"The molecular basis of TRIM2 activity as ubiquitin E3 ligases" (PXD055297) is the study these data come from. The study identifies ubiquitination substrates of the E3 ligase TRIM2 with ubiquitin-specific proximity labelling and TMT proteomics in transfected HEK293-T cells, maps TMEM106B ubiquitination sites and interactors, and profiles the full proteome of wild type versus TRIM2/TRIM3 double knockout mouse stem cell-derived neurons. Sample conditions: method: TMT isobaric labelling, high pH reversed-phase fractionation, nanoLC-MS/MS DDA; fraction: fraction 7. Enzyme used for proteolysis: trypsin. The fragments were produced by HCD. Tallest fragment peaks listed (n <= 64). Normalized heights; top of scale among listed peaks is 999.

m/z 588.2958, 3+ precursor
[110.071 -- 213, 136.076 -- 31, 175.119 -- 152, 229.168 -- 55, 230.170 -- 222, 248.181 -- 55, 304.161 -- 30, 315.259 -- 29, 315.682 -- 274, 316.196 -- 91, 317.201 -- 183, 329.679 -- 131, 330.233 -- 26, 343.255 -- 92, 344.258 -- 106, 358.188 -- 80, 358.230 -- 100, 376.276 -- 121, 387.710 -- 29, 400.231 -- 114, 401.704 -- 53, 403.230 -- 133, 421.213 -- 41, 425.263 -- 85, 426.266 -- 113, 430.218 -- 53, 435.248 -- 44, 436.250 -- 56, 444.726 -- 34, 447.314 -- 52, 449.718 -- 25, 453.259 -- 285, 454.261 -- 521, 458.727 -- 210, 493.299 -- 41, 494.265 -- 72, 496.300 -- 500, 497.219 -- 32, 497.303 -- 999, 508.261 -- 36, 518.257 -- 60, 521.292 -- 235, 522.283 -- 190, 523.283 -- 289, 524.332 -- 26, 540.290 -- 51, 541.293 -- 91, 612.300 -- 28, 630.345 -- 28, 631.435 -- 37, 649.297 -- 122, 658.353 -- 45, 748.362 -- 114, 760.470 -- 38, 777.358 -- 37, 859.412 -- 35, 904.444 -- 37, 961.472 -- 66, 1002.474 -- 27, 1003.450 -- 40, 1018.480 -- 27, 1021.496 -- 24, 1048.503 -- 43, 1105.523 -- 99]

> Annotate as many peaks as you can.
110.071 [imm(H)]; 136.076 [imm(Y)]; 175.119 [y1]; 230.170 [tag ion]; 304.161 [y2]; 329.679 [b3^2+]; 330.233 [a1]; 358.188 [b4^2+]; 358.230 [b1]; 401.704 [b5^2+]; 403.230 [y3]; 421.213 [b6-H2O^2+]; 430.218 [b6^2+]; 449.718 [b7-H2O^2+]; 458.727 [b7^2+]; 493.299 [a2]; 508.261 [b8^2+]; 518.257 [y4]; 521.292 [b2]; 630.345 [a3]; 649.297 [y5]; 658.353 [b3]; 748.362 [y6]; 859.412 [b6]; 904.444 [y8]; 961.472 [y9]; 1048.503 [y10]; 1105.523 [y11]

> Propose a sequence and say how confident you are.
(+229.16)-QYHGSGGVVMDVER, probability 99%